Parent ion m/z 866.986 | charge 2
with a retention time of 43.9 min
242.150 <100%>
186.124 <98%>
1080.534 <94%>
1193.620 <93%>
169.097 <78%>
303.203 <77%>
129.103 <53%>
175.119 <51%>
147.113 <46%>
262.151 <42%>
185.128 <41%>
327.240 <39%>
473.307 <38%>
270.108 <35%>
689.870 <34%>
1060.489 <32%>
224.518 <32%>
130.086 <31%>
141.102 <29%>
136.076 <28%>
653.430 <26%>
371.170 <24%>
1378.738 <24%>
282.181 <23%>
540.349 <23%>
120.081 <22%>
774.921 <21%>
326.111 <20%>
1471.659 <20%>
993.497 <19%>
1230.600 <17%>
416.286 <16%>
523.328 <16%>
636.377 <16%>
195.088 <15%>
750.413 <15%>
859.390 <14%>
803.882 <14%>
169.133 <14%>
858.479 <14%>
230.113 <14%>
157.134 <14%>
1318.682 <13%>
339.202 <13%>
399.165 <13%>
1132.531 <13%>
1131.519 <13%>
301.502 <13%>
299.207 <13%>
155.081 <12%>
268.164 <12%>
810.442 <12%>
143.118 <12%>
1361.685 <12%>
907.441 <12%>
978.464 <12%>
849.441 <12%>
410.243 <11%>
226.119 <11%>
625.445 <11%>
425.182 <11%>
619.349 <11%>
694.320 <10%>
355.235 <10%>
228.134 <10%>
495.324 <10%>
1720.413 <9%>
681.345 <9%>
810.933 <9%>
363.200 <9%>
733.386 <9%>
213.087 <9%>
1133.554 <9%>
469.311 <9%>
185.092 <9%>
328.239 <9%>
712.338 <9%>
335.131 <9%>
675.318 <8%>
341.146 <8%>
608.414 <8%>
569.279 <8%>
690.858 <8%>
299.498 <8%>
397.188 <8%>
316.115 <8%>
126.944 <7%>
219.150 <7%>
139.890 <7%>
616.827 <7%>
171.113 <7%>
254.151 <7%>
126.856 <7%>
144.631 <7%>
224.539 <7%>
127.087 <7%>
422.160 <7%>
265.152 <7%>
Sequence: LAGLK(+57.02)LSNENYGIGVK
Estimated probability: 0.90
PTMs: carbamidomethylation on K5
Chemical formula: C77H129N21O24
Theoretical neutral mass: 1731.9519 Da
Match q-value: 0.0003
Species: Streptomyces peucetius
Order not fixed by the main ion series: N8-E9, G14-V15
Explained peaks: y1 at 147.113, y3 at 303.203, y4 at 416.286, y5 at 473.307, y6 at 636.377, y7 at 750.413, y9 at 993.497, y10 at 1080.534, y11 at 1193.620, y12 at 1378.738, y12++ at 689.870, y14++ at 774.921, y15++ at 810.442, b2 at 185.128, b3 at 242.150, b4 at 355.235, b5 at 540.349, b6 at 653.430, y1-H2O at 129.103, y1-NH3 at 130.086, y6-NH3 at 619.349, y7-NH3 at 733.386, y12-NH3 at 1361.685, y12-NH3++ at 681.345, b5-NH3 at 523.328, a2 at 157.134, a4 at 327.240, parent-NH3++ at 858.479, internal-GL-CO at 143.118, internal-GL at 171.113, internal-GIG at 228.134, internal-LK(+57.02) at 299.207, internal-GLK(+57.02)L at 469.311, imm. Y at 136.076

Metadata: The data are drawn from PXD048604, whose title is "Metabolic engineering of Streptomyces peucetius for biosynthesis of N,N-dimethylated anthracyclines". The origin of the sample is Streptomyces peucetius subsp. caesius. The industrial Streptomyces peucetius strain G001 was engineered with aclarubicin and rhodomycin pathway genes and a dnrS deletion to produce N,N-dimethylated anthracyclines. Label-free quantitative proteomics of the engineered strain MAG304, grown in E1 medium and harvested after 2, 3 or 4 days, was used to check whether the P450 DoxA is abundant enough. The protease here was trypsin. Precursors were fragmented using HCD; instrument: Q Exactive HF.